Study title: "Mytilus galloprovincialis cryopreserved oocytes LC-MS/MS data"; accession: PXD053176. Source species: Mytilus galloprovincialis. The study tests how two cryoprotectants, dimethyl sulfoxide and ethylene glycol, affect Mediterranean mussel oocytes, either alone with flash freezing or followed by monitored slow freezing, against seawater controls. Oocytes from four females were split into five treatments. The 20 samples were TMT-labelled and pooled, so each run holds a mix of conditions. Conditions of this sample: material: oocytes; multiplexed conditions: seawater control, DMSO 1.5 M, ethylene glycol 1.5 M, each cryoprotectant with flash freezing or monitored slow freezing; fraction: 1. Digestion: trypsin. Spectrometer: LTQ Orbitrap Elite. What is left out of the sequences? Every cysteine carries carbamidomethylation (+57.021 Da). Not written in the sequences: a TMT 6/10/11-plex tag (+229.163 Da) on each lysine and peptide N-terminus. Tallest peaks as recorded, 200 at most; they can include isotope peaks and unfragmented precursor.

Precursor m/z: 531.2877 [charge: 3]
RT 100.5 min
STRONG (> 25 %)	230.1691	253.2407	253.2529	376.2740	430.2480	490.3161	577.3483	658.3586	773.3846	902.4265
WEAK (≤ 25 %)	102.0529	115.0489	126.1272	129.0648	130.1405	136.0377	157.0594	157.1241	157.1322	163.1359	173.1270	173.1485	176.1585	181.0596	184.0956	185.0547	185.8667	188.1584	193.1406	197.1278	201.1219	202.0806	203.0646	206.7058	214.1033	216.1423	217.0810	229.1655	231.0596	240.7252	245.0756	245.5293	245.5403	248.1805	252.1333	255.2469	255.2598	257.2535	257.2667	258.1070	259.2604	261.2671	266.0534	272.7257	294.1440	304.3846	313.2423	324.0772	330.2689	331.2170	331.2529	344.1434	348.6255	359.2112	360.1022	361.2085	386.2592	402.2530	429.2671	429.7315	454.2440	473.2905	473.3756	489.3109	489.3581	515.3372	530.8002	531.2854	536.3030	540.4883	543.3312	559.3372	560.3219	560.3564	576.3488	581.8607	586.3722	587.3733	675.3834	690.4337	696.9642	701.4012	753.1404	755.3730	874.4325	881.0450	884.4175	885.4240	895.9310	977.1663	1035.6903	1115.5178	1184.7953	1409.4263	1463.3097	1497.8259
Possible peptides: {"EALDDEISNK": "almost certain"}
Modified residues: only the fixed ones
Formula: C62[13C]8H116N14[15N]2O25
Theoretical neutral mass: 1590.8507 Da
Mass error: -5.9 ppm
Intensity explained: 69%
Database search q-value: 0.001
Protein match: Uncharacterized protein (MGAL_10B083027, A0A8B6GMW0)
Position in protein: 232-241
Observed mass: 1590.841 Da
Residues the ladder does not order: none
Labelled peaks:
m/z 102.0529: immonium E
m/z 126.1272: reporter
m/z 130.1405: reporter
m/z 173.1270: internal IS-CO
m/z 201.1219: internal IS
m/z 202.0806: internal SN
m/z 203.0646: internal DD-CO
m/z 217.0810: internal DE-CO
m/z 230.1691: intact tag
m/z 231.0596: internal DD
m/z 245.0756: internal DE
m/z 331.2170: a1
m/z 344.1434: internal LDD
m/z 359.2112: b1
m/z 360.1022: internal DDE
m/z 376.2740: y1
m/z 402.2530: a2
m/z 430.2480: b2
m/z 473.2905: y2-NH3
m/z 490.3161: y2
m/z 515.3372: a3
m/z 531.2854: parent+++
m/z 543.3312: b3
m/z 559.3372: y3-H2O
m/z 560.3219: y3-NH3
m/z 577.3483: y3
m/z 658.3586: b4
m/z 690.4337: y4
m/z 755.3730: b5-H2O
m/z 773.3846: b5
m/z 874.4325: a6
m/z 884.4175: b6-H2O
m/z 885.4240: b6-H2O iso1
m/z 902.4265: b6